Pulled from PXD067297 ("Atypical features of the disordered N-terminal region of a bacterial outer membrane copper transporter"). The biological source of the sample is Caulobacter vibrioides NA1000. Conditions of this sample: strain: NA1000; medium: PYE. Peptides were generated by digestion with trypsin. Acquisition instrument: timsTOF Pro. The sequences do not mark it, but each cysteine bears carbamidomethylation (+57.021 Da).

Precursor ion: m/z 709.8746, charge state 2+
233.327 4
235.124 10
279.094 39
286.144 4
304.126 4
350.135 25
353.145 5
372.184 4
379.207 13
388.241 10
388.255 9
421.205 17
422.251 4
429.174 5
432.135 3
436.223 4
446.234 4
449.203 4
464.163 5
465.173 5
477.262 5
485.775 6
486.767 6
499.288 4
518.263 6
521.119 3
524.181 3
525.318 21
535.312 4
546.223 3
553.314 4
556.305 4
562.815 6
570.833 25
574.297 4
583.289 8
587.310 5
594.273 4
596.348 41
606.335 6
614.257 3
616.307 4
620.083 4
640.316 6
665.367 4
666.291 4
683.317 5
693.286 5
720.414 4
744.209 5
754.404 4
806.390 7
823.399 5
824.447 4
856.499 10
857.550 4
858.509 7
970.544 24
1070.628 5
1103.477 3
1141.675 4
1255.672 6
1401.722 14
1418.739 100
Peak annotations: y4 388.26; y5 +H 525.32; y6 +A 596.35; y8 +FI 856.50; y9 +N 970.54; y9++ 485.78; y10++ +V 535.31; y11++ +A 570.83; y12 +D 1255.67; b2 +YD 279.09; b3 +A 350.14; b4 +V 449.20; b7 +NFI 823.40; y9-NH3++ 477.26; b5-NH3 546.22; b6-NH3 693.29; a4 421.21; precursor 1418.74; internal-IAHG 379.21
Possible identities:
1) YDAVNFIAHGIAK (99%)
PTMs: none
Elemental formula: C66H99N17O18
Precursor error: -0.5 ppm
Backbone bonds with an ion: 8 of 12
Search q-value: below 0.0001
Protein: ATP-dependent clp protease ATP-binding subunit ClpA (clpA, A0A0H3C9D6)
Protein's organism: Caulobacter vibrioides
Observed mass: 1417.735 Da
Order not shown by the fragments: F6-I7, G10-K13